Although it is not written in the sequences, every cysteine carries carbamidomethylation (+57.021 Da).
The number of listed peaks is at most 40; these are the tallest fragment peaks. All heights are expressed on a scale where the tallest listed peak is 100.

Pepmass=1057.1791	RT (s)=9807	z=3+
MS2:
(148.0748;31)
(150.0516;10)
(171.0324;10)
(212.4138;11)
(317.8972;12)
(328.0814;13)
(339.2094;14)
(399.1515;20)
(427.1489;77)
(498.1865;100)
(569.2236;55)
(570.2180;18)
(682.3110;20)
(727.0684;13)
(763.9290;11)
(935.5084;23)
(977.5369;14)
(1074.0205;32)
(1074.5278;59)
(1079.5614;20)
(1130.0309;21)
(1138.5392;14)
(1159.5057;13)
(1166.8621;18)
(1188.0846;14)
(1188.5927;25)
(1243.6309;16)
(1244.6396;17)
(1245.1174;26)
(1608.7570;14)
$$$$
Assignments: b3 (328.0814), a4 (399.1515), b4 (427.1489), b5 (498.1865), b6 (569.2236), b7 (682.3110), y8 (935.5084), y20(2+) (1074.0205), y20(2+)+i (1074.5278), y10 (1079.5614), y21-NH3(2+) (1130.0309), y21(2+) (1138.5392), y22(2+) (1188.0846), y22(2+)+i (1188.5927), y23(2+) (1244.6396), y15 (1608.7570)
Proposed sequence: DN[-17.0265]DVAAIIVEPIQAEGGDHYGSPAFFQGLR (40%)

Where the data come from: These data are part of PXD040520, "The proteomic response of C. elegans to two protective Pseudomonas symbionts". Species sampled: Caenorhabditis elegans. Conditions of this sample: material: whole body; genotype: wild type; treatment: Pseudomonas lurida MYb11; time: 12 h post L4 (young adult); medium: peptone-free medium plates. The digest was prepared with trypsin. The instrument in this experiment was Orbitrap Fusion Lumos; ions were fragmented by HCD.